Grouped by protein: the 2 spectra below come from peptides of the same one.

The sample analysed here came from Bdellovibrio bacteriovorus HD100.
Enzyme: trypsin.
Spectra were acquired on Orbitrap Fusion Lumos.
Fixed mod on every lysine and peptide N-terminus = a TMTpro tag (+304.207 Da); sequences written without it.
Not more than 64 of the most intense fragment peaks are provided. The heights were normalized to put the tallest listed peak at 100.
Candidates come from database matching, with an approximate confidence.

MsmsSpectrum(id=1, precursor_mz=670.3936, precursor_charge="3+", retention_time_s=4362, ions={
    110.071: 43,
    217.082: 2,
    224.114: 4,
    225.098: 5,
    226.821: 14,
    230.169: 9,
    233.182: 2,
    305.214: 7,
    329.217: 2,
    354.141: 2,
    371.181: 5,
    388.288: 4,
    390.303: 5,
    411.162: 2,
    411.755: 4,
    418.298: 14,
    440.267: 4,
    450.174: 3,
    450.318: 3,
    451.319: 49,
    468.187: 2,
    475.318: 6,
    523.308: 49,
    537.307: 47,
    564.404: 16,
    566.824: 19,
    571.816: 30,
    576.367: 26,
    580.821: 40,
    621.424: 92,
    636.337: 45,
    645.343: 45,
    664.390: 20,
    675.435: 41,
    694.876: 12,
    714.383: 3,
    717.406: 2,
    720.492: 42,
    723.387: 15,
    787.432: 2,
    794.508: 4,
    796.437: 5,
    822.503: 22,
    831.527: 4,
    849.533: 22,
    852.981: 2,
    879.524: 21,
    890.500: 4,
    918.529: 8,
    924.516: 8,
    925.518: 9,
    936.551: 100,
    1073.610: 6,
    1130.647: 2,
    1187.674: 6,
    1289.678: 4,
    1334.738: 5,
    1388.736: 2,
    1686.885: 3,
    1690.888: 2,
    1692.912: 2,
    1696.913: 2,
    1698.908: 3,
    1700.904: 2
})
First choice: LGTVFGGHSEVGLK, 0.99
Fragment matches: y1 (451.319) | y2 (564.404) | y3 (621.424) | y4 (720.492) | y5 (849.533) | y8 (1130.647) | y9 (1187.674) | y10 (1334.738) | y11++ (717.406) | y13++ (796.437) | b1 (418.298) | b2 (475.318) | b3 (576.367) | b4 (675.435) | b5 (822.503) | b6 (879.524) | b7 (936.551) | b8 (1073.610) | b8++ (537.307) | b9++ (580.821) | b10 (1289.678) | b10++ (645.343) | b11 (1388.736) | b11++ (694.876) | b12++ (723.387) | y5-H2O (831.527) | y13-H2O++ (787.432) | b7-H2O (918.529) | b9-H2O++ (571.816) | b10-H2O++ (636.337) | b12-H2O++ (714.383) | a1 (390.303) | a5 (794.508) | p-H2O+++ (664.390) | internal SE (217.082) | internal HS (225.098) | internal HSE (354.141) | internal GHSE (411.162) | imm H (110.071) | intact tag (305.214)

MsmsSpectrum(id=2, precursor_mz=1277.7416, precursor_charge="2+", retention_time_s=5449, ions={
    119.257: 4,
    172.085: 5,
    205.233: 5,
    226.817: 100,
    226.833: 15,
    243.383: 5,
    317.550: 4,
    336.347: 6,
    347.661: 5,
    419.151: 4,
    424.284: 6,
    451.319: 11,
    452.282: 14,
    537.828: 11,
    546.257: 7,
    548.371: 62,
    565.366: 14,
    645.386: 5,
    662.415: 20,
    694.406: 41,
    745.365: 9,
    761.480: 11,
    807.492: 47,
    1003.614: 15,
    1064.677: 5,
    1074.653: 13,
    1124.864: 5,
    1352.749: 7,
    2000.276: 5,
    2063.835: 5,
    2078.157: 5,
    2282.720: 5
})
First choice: FLELPVAYDATAVVVNPK, 0.99
Fragment matches: y1 (451.319) | y2 (548.371) | y3 (662.415) | y4 (761.480) | b1 (452.282) | b2 (565.366) | b3 (694.406) | b4 (807.492) | b6 (1003.614) | b7 (1074.653) | b9 (1352.749) | y3-NH3 (645.386) | a1 (424.284) | internal PVAYD (546.257)

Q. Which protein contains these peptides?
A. Phosphate-binding protein (pstS, Q6MMH3).

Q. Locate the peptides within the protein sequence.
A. FLELPVAYDATAVVVNPK (97-114), LGTVFGGHSEVGLK (309-322).

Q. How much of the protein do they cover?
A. Residue count: 32 covered of 333 total (10%).